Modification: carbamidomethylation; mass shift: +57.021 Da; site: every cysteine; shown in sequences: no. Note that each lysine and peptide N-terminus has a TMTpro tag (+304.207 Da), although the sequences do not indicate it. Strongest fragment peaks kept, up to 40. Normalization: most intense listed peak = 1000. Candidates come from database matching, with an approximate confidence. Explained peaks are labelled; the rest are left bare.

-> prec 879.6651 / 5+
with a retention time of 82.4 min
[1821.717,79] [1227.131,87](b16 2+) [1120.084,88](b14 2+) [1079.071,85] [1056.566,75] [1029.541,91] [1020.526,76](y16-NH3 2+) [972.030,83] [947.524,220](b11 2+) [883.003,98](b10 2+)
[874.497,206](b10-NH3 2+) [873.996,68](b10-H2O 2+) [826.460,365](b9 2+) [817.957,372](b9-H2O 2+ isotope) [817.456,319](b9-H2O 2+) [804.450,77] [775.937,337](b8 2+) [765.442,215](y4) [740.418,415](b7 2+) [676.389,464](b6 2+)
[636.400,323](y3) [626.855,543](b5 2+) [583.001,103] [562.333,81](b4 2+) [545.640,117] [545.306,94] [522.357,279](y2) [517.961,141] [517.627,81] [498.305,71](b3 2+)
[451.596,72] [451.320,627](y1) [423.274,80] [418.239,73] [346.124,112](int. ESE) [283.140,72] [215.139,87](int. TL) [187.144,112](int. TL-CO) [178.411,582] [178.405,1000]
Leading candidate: KEEQEVQATLESEEVDLNAGLHGNWTLENAK
Conf.: 99%
Other candidates: none found
Calculated mass: 4393.2859 Da; Precursor error: +0.7 ppm; Explained intensity: 66%; From protein: ATP-dependent RNA helicase A (DHX9, Q08211); Species: Homo sapiens

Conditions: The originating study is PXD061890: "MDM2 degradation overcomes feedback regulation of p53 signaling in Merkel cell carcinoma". The sample originates from Homo sapiens. Digested with trypsin. MS2 spectra: HCD, acquired on Orbitrap Fusion Lumos.